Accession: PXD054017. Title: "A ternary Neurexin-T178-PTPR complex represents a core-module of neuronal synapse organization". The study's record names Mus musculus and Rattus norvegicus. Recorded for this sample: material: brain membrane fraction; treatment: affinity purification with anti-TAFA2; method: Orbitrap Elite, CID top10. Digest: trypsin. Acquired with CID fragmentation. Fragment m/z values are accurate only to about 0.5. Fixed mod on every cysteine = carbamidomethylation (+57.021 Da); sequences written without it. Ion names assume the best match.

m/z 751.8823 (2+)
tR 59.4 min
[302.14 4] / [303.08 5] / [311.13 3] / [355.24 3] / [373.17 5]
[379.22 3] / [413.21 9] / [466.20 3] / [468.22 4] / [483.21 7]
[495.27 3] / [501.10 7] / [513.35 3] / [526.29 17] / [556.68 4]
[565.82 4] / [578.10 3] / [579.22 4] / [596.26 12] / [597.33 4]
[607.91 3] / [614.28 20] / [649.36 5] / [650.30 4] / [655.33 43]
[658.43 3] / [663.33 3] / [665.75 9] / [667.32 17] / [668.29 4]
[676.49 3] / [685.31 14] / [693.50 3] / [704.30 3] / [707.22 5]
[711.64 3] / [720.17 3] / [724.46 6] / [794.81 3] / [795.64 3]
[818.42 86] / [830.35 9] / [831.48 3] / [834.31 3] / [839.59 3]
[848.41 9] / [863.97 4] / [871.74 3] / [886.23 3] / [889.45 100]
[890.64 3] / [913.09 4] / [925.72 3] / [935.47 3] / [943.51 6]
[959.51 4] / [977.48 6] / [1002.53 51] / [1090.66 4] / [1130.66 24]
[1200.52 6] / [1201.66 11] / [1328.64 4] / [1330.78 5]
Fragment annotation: none made
Match: no confident match
Measured neutral mass: 1501.750 Da